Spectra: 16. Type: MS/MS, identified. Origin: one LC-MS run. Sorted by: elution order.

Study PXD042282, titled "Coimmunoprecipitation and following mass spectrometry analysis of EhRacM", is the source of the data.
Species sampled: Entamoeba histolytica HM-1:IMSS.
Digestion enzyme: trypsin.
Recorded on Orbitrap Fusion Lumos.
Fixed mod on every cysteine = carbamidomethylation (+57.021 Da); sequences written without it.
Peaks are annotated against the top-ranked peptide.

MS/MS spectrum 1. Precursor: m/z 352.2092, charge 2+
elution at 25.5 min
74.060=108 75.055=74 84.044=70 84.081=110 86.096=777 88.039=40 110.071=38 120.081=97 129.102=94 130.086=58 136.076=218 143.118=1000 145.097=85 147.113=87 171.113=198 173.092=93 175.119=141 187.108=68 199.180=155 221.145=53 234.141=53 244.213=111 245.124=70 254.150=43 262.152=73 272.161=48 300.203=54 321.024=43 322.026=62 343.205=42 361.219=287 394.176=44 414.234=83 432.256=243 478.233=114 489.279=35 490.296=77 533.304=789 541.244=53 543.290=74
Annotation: {"74.060": "imm(T)", "86.096": "imm(L/I)", "143.118": "a2", "145.097": "internal TA-CO", "171.113": "b2", "173.092": "internal TA", "175.119": "y1", "187.108": "internal VS", "245.124": "y2-NH3", "254.150": "b3-H2O", "262.152": "y2", "272.161": "b3", "343.205": "p-H2O^2", "361.219": "y3", "432.256": "y4", "533.304": "y5"}
What it could be:
1) GITAVSR | 0.99

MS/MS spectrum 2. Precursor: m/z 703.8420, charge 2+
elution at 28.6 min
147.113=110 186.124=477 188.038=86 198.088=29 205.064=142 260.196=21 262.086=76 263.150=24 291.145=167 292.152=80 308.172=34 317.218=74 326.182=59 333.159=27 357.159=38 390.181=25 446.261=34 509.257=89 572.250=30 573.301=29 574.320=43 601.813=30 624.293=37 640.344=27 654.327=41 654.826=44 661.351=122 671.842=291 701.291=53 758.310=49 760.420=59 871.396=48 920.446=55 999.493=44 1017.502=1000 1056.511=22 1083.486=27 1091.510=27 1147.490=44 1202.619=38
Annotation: {"147.113": "y1", "186.124": "internal GK", "198.088": "b3-CH4SO", "205.064": "b2", "260.196": "y2", "262.086": "b3", "317.218": "y3", "326.182": "b4-CH4SO", "333.159": "internal M[Oxidation]GK", "357.159": "internal PCV", "390.181": "b4", "446.261": "y4", "509.257": "y10^2", "572.250": "internal PCVSGA", "573.301": "y11^2", "574.320": "y6", "601.813": "y12^2", "661.351": "y7", "671.842": "p-CH4SO^2", "760.420": "y8", "920.446": "y9", "999.493": "y10-H2O", "1017.502": "y10", "1083.486": "b12-CH4SO", "1147.490": "b12", "1202.619": "y12"}
What it could be:
1) GM[Oxidation]GKPCVSGAEGIK | 0.99

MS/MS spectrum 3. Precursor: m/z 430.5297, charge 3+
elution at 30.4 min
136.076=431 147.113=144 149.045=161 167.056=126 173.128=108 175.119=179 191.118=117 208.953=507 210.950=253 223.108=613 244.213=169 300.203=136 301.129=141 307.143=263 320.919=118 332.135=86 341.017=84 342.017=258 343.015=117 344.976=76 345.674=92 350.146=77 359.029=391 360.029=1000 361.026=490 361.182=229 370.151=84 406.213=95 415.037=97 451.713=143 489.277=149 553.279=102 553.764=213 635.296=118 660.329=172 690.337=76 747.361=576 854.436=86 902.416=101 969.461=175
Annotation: {"136.076": "imm(Y)", "147.113": "y1", "223.108": "a2", "307.143": "y2", "345.674": "y5^2", "350.146": "internal HPD", "370.151": "b3-H2O", "406.213": "y3", "451.713": "y7^2", "553.279": "y4", "690.337": "y5", "902.416": "y7"}
What it could be:
1) SYHPDHFVCK | 0.99
Probable co-eluting peptide: FASM[Oxidation]YHDTTYKGER, charge 4, m/z 431.20; its peaks: y1 175.119, y3 361.182, y4 489.277, y7 854.436, y8 969.461

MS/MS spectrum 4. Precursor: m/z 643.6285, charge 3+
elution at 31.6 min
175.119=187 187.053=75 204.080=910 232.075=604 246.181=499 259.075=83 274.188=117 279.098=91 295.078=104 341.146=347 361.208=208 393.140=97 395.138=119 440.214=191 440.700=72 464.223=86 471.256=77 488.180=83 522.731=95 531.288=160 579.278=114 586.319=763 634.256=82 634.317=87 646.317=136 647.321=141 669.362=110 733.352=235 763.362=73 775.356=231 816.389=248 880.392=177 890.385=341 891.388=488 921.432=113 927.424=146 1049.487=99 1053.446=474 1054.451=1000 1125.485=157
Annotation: {"246.181": "y2", "341.146": "internal PQD", "361.208": "y3", "393.140": "internal NDY", "440.214": "internal PQDV", "440.700": "y7^2", "471.256": "b4", "488.180": "internal M[Oxidation]PQD", "586.319": "y5", "634.317": "b5", "733.352": "y6", "763.362": "b6", "816.389": "y7-CH4SO", "880.392": "y7", "921.432": "b8", "1049.487": "b9"}
What it could be:
1) IKNDYESAQM[Oxidation]M[Oxidation]PQDVK | 0.99

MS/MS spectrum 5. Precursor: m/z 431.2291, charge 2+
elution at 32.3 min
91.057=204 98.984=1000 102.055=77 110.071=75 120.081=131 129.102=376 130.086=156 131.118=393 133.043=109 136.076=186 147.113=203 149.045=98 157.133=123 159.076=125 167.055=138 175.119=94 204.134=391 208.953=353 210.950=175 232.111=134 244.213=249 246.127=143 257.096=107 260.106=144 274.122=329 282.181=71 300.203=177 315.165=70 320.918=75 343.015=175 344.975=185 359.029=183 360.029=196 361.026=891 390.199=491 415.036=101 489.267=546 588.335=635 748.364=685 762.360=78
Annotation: {"102.055": "imm(E)", "129.102": "y1-H2O", "130.086": "y1-NH3", "133.043": "imm(C(cam))", "147.113": "y1", "204.134": "y2", "246.127": "a2", "274.122": "b2", "315.165": "y3-H2O", "390.199": "y4", "489.267": "y5", "588.335": "y6", "748.364": "y7"}
What it could be:
1) ICVVGEGK | 0.99

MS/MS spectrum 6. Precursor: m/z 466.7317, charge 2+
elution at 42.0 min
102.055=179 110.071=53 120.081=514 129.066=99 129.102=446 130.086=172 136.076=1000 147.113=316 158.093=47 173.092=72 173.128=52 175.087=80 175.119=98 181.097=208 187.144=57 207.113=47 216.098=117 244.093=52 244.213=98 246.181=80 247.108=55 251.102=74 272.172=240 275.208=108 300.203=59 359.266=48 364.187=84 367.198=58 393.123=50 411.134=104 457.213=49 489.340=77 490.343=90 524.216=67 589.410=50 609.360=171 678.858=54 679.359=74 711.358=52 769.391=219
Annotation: {"129.102": "y1-H2O", "130.086": "y1-NH3", "136.076": "imm(Y)", "147.113": "y1", "246.181": "y2", "359.266": "y3", "364.187": "internal SYL", "393.123": "b3-H2O", "411.134": "b3", "524.216": "internal CSYL", "609.360": "y5", "769.391": "y6"}
What it could be:
1) YCSYLVK | 0.99

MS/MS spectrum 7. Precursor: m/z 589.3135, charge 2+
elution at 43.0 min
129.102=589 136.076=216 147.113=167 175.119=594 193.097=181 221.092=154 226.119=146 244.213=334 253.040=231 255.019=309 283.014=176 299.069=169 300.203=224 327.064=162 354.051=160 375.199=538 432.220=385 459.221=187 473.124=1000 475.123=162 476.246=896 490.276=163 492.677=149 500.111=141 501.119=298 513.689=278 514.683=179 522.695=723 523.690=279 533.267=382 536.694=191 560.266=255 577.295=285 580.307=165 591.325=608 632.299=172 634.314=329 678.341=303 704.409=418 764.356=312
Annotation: {"175.119": "y1", "490.276": "y4", "580.307": "p-H2O^2", "591.325": "y5", "704.409": "y6"}
What it could be:
1) ETDKITAPFR | 0.90

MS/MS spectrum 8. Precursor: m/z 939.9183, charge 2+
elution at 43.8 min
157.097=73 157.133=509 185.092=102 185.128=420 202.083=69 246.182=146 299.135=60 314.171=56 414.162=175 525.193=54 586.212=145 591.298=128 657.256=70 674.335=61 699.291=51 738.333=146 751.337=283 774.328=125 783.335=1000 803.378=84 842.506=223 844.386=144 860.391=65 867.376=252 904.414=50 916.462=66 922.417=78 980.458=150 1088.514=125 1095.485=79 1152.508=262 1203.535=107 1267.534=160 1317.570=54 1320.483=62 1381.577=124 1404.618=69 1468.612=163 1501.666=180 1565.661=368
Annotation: {"157.097": "internal PS-CO", "157.133": "a2", "185.092": "internal PS", "185.128": "b2", "202.083": "internal SN", "246.182": "y2", "299.135": "internal PSN", "314.171": "b3", "414.162": "internal PSND", "586.212": "internal PSNDGD", "591.298": "y5", "674.335": "y6-CH4SO", "738.333": "y6", "751.337": "y14-CH4SO^2", "774.328": "y14-H2O^2", "783.335": "y14^2", "803.378": "y7-CH4SO", "867.376": "y7", "916.462": "y8-CH4SO", "980.458": "y8", "1088.514": "y10-CH4SO", "1095.485": "y9", "1152.508": "y10", "1203.535": "y11-CH4SO", "1267.534": "y11", "1381.577": "y12", "1404.618": "y13-CH4SO", "1468.612": "y13", "1501.666": "y14-CH4SO", "1565.661": "y14"}
What it could be:
1) ALEPSNDGDIEM[Oxidation]SEEVK | 0.99

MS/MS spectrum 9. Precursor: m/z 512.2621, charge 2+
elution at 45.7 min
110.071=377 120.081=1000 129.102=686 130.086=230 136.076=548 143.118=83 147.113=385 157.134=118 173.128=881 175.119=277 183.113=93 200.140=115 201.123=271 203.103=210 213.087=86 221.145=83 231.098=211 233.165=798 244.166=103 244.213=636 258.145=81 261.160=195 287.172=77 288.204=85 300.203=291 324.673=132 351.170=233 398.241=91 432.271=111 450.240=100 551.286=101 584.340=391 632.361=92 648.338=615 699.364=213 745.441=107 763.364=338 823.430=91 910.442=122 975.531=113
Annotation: {"120.081": "imm(F)", "129.102": "y1-H2O", "130.086": "y1-NH3", "147.113": "y1", "233.165": "a2", "261.160": "b2", "287.172": "y3-CH4SO", "324.673": "y6^2", "351.170": "y3", "450.240": "y4", "551.286": "y5", "584.340": "y6-CH4SO", "648.338": "y6", "699.364": "y7-CH4SO", "763.364": "y7", "910.442": "y8"}
What it could be:
1) LFDPTVM[Oxidation]GK | 0.99

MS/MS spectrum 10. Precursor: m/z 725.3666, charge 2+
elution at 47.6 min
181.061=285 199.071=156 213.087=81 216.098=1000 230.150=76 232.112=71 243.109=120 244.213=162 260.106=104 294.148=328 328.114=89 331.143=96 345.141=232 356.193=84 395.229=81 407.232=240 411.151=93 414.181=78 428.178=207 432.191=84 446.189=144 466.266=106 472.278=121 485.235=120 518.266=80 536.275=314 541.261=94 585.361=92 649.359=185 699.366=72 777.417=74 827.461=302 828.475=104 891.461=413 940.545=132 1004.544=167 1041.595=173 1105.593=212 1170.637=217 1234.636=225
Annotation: {"199.071": "b2-NH3", "216.098": "b2", "230.150": "y2-CH4SO", "243.109": "internal NQ", "294.148": "y2", "328.114": "b3-NH3", "345.141": "b3", "356.193": "internal INQ", "407.232": "y3", "428.178": "b4-H2O", "446.189": "b4", "472.278": "y4-CH4SO", "485.235": "internal NQIE", "518.266": "y4-H2O", "536.275": "y4", "541.261": "b5-H2O", "585.361": "y5-CH4SO", "649.359": "y5", "777.417": "y6", "827.461": "y7-CH4SO", "891.461": "y7", "940.545": "y8-CH4SO", "1004.544": "y8", "1041.595": "y9-CH4SO", "1105.593": "y9", "1170.637": "y10-CH4SO", "1234.636": "y10"}
What it could be:
1) SQETINQIEIM[Oxidation]K | 0.99

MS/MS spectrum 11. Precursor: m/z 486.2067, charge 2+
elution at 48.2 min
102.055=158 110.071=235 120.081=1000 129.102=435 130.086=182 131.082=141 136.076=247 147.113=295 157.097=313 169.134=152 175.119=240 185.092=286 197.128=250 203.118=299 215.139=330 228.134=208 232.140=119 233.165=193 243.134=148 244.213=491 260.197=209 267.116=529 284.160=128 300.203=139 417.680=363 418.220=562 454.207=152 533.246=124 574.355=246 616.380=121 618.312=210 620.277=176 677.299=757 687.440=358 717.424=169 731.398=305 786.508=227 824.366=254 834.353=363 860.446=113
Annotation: {"120.081": "imm(F)", "175.119": "y1", "232.140": "y2", "267.116": "a2", "418.220": "y3", "454.207": "p-CH4SO^2", "533.246": "y4", "620.277": "y5", "677.299": "y6", "824.366": "y7"}
What it could be:
1) M[Oxidation]FGSDWGR | 0.99
Probable co-eluting peptide: SPVILQVSK, charge 2, m/z 485.80; its peaks: y1 147.113, b2 185.092, b3 284.160, y5 574.355, y6 687.440, y7 786.508

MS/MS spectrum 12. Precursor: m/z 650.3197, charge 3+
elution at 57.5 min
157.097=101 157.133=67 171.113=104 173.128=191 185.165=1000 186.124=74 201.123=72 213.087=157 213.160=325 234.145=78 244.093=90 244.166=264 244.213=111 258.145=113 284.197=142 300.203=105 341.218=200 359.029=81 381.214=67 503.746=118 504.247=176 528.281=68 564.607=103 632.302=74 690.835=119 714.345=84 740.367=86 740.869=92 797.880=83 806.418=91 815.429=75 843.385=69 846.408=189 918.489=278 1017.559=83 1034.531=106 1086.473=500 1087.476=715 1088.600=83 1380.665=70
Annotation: {"157.097": "b2", "258.145": "b3", "564.607": "y14^3", "690.835": "y11^2", "740.367": "y12^2", "740.869": "y12^2 isotope", "797.880": "y13^2", "806.418": "y6", "846.408": "y14^2", "1034.531": "y8", "1380.665": "y11"}
What it could be:
1) VGTPDVSCVDLTCRLEK | 0.90

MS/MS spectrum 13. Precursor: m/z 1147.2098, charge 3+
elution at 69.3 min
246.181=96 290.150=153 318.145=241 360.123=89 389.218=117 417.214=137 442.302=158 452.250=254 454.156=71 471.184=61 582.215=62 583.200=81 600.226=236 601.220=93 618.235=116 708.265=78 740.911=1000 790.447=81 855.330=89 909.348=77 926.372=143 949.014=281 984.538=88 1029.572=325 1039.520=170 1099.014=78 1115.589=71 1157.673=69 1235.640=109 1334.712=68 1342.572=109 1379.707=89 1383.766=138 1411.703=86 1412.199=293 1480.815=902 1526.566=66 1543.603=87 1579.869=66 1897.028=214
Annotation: {"246.181": "y2", "318.145": "internal PGY", "360.123": "internal PDM[Oxidation]", "417.214": "internal PGYV", "442.302": "y4", "452.250": "internal PPEK", "471.184": "b5-H2O", "600.226": "b6-H2O", "618.235": "b6", "708.265": "internal PDM[Oxidation]SFN", "740.911": "y14^2", "790.447": "y7", "949.014": "y18^2", "984.538": "y19^2", "1029.572": "y10", "1157.673": "y11", "1379.707": "y26-CH4SO^2", "1383.766": "y13", "1411.703": "y26^2", "1480.815": "y14", "1526.566": "b14-NH3", "1543.603": "b14", "1579.869": "y15", "1897.028": "y18"}
What it could be:
1) EGTSNEPDM[Oxidation]SFNFAPGYVPPEKPAASFNPVVK | 0.90

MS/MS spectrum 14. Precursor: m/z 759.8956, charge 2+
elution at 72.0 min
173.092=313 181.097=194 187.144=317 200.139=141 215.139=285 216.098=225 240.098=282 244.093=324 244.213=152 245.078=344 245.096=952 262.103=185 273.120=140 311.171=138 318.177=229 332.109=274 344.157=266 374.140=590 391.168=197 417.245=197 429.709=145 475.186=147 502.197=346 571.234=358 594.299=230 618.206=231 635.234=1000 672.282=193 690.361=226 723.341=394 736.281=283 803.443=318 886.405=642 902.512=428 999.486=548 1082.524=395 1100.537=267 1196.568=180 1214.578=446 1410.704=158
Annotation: {"173.092": "b2", "318.177": "y3", "417.245": "y4", "690.361": "y6", "803.443": "y7", "902.512": "y8"}
What it could be:
1) TATDDIVLCIVGNK | 0.90
Probable co-eluting peptide: ASNAIHEYLTNLTITPM[Oxidation]EQD, charge 3, m/z 759.70; its peaks: y2 262.103, b3 273.120, b4 344.157, b6 594.299, y5 635.234, b7 723.341, y6 736.281, b8 886.405, b9 999.486, b10 1100.537, b11 1214.578

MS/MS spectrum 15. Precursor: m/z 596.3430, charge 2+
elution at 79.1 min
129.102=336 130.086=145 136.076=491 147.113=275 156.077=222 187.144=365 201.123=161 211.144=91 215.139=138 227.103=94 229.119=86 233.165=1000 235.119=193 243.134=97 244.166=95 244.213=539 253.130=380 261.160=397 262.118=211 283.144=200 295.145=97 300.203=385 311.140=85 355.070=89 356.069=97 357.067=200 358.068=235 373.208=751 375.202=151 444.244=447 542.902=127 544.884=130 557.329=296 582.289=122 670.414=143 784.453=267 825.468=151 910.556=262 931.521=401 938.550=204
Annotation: {"129.102": "y1-H2O", "130.086": "y1-NH3", "147.113": "y1", "227.103": "internal PE", "233.165": "a2", "261.160": "b2", "262.118": "internal FN", "373.208": "y3", "375.202": "internal LFN", "444.244": "y4", "557.329": "y5", "670.414": "y6", "784.453": "y7", "931.521": "y8"}
What it could be:
1) FLFNIIAPEK | 0.99

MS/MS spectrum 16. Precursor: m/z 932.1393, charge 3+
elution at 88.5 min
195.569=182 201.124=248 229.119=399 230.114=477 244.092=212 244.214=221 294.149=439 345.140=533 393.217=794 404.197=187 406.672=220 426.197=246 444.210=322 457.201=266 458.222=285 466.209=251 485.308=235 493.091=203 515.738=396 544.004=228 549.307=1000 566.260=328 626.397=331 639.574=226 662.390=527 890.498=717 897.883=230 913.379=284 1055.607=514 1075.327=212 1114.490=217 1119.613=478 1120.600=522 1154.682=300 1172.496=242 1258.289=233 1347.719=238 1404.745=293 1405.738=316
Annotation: {"201.124": "internal TV", "229.119": "internal VE", "230.114": "internal TQ", "244.092": "b2", "294.149": "y2", "345.140": "b3", "393.217": "y3", "426.197": "b4-H2O", "444.210": "b4", "458.222": "internal TQID", "485.308": "y5-CH4SO", "549.307": "y5", "662.390": "y6", "890.498": "y8", "1055.607": "y10-CH4SO", "1119.613": "y10", "1154.682": "y11-CH4SO", "1404.745": "y13", "1405.738": "y13 isotope"}
What it could be:
1) QDTVESSTTVTQIDAVTQDIIGVVM[Oxidation]K | 0.90